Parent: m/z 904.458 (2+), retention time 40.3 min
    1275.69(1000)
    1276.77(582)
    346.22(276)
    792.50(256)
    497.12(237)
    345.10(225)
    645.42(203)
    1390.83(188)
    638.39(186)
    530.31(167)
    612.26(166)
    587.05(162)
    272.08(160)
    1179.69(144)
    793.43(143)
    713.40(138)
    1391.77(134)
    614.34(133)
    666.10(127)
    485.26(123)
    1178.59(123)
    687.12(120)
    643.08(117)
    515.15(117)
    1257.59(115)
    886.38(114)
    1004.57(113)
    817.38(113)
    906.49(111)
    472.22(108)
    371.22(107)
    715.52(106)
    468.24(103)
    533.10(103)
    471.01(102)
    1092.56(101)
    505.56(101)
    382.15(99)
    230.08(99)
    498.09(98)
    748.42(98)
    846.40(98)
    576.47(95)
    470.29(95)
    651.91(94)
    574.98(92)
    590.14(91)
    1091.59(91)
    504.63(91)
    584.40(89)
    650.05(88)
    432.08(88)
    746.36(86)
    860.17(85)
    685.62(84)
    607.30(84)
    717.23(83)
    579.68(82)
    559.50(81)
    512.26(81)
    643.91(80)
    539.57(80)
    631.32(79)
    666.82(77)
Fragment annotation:
346.22	y4
530.31	y6
645.42	y7
792.50	y8
1004.57	y10
1091.59	y11
1178.59	y12
1275.69	y13
638.39	y13++
1390.83	y14
533.10	b6
717.23	b8
512.26	y6-H2O
515.15	b6-H2O
612.26	b7-H2O
272.08	b3-H2O or y3-NH3
793.43	y8 isotope
1276.77	y13 isotope
1391.77	y14 isotope
Possible peptides: {"STTGADPSSVIFDAIGAAK": "confident, 99%"}
Mods: none; Formula: C78H126N20O29; Bonds covered: 9 of 18; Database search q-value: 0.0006; Neutral mass: 1806.901 Da

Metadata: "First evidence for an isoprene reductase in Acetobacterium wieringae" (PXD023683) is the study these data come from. Recorded for this sample: organism: enrichment culture (Acetobacterium wieringae and Comamonas sp.); material: cells; medium: H2/bicarbonate minimal medium; treatment: isoprene; time: 10 days. Enzyme used for proteolysis: trypsin. Recorded with HCD fragmentation (instrument: Orbitrap Fusion Lumos). Fragment masses are of low resolution, good to about 0.5 m/z.